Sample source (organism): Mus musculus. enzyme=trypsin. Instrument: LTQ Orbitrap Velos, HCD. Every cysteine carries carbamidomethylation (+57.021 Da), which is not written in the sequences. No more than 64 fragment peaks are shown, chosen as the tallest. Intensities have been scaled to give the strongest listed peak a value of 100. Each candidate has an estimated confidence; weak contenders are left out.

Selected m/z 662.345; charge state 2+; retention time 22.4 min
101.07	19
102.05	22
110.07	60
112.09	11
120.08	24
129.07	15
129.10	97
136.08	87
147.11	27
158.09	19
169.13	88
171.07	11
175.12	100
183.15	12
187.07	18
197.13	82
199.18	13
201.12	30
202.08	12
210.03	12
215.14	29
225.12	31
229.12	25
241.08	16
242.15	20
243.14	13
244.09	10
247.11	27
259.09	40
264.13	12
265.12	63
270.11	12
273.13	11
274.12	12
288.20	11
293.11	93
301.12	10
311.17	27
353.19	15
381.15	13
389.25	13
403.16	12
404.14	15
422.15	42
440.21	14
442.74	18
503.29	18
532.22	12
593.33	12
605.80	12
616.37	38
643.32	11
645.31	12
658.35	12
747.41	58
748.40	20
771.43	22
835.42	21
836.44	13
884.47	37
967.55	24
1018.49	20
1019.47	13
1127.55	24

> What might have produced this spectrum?
PVNEHMLNTIR (99%)

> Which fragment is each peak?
{"102.05": "immonium E", "110.07": "immonium H", "112.09": "immonium R-NH3", "158.09": "y1-NH3", "169.13": "a2", "175.12": "y1", "197.13": "b2", "288.20": "y2", "311.17": "b3", "381.15": "NEH internal", "389.25": "y3", "440.21": "b4", "442.74": "y7²⁺", "503.29": "y4", "616.37": "y5", "747.41": "y6", "884.47": "y7", "1019.47": "b9-NH3", "1127.55": "y9"}

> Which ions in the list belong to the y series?
y1, y2, y3, y4, y5, y6, y7 and y9.

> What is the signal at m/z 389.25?
The peak at m/z 389.25 belongs to y3, i.e. the last 3 residues (TIR), charge 1+.